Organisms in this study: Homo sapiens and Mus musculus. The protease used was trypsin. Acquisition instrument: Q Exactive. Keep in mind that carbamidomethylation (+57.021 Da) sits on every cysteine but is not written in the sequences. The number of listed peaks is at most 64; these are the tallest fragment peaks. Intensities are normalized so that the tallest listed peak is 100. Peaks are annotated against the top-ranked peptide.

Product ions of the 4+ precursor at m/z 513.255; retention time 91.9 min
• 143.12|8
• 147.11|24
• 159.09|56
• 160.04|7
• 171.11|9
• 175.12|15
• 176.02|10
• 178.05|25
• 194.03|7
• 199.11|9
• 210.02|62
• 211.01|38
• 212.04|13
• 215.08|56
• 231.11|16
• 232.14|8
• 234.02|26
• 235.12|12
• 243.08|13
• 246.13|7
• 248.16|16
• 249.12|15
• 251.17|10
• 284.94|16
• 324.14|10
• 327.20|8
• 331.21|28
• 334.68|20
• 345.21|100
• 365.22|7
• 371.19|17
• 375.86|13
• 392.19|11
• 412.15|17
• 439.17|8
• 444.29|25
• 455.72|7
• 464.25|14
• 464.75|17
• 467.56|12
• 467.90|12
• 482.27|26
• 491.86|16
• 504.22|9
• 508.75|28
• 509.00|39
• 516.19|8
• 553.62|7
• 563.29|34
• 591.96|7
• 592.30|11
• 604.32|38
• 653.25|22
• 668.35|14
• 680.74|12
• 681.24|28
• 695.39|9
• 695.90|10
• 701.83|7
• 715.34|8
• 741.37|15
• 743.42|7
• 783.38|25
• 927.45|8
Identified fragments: 175.12 y1 +R; 232.14 y2 +G; 331.21 y3 +V; 444.29 y4 +I; 604.32 y5 +C; 741.37 y6 +H; 371.19 y6(2+); 927.45 y7 +W; 563.29 y9(2+) +PT; 375.86 y9(3+); 701.83 y11(2+) +YN; 553.62 y13(3+) +KK; 591.96 y14(3+) +D; 455.72 y7-NH3(2+); 715.34 b11-NH3(2+); 249.12 a2; 508.75 p-H2O(4+); 509.00 p-NH3(4+); 159.09 W immonium; 592.30 y14(3+) isotope
Proposed peptide: EFDKKYNPTWHCIVGR
ID confidence: high
Modified residues: only the fixed ones | Bonds covered: 11 of 15 | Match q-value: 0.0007 | Observed mass: 2048.991 Da